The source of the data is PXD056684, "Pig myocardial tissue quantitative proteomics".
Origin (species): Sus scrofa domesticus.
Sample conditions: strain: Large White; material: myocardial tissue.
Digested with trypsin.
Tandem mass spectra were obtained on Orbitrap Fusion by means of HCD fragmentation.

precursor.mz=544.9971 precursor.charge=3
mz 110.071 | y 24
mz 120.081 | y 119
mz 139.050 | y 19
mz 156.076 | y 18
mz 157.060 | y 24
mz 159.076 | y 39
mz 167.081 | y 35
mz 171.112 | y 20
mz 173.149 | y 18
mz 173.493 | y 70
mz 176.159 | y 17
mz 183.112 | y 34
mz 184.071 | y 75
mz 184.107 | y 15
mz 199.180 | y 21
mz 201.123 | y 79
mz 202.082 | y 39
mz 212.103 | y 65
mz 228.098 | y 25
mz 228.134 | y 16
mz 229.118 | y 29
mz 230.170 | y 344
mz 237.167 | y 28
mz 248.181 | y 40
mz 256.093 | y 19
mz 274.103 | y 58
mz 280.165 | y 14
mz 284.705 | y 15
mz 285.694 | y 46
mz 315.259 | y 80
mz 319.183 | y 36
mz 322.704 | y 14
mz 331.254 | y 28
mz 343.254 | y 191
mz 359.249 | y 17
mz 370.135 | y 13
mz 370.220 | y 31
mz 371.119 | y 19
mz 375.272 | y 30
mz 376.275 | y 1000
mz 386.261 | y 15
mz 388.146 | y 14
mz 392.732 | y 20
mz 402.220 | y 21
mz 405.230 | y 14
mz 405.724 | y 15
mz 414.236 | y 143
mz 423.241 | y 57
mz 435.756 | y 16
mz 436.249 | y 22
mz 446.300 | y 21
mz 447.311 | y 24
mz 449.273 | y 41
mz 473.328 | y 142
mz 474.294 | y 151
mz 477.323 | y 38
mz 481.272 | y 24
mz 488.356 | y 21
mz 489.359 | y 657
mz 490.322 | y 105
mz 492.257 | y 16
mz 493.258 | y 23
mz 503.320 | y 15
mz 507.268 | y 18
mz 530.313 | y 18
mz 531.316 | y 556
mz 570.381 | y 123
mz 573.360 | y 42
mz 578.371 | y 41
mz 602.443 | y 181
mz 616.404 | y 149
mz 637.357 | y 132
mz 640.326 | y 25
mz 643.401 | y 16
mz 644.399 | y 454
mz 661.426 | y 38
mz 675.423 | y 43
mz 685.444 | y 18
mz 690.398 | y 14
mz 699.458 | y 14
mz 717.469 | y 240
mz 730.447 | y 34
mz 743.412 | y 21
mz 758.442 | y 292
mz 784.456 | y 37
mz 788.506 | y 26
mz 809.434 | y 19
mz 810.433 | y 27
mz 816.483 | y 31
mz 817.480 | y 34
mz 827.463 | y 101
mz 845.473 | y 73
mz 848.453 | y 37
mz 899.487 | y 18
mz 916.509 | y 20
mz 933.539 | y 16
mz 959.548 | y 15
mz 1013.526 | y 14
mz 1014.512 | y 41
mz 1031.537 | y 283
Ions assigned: 376.28 is y1, 489.36 is y2, 531.32 is b3, 644.40 is b4, 230.17 is cleaved tag, 758.44 is b5, 1031.54 is b8, 717.47 is y4, 343.25 is b1, 602.44 is y3, 474.29 is b2, 616.40 is a4, 637.36 is y10-17(2+), 827.46 is b6-18, 315.26 is a1, 201.12 is int. DL-28, 184.07 is int. NS-18, 845.47 is b6, 274.10 is int. SAD, 1014.51 is b8-17, 159.08 is int. SA, 202.08 is int. NS, 730.45 is a5, 817.48 is a6, 229.12 is int. DL, 788.51 is y5, 446.30 is a2, 171.11 is int. GL, 916.51 is b7, 256.09 is int. SAD-18, 899.49 is b7-17, 359.25 is y1-17, 228.13 is int. LN, 503.32 is a3, 699.46 is y4-18, 1013.53 is b8-18, 388.15 is int. NSAD
Peptide candidates:
  [TMT6plex]-LMGLNSADLLK[TMT6plex]: 0.99
Elemental formula: C67[13C]8H131N15[15N]2O20S | Monoisotopic mass: 1631.9686 Da | Precursor mass error: +0.5 ppm | Explained intensity: 72% | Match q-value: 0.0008 | Precursor neutral mass: 1631.969 Da | Cleavage: one end was not made by the enzyme | Stretches of unproven order: none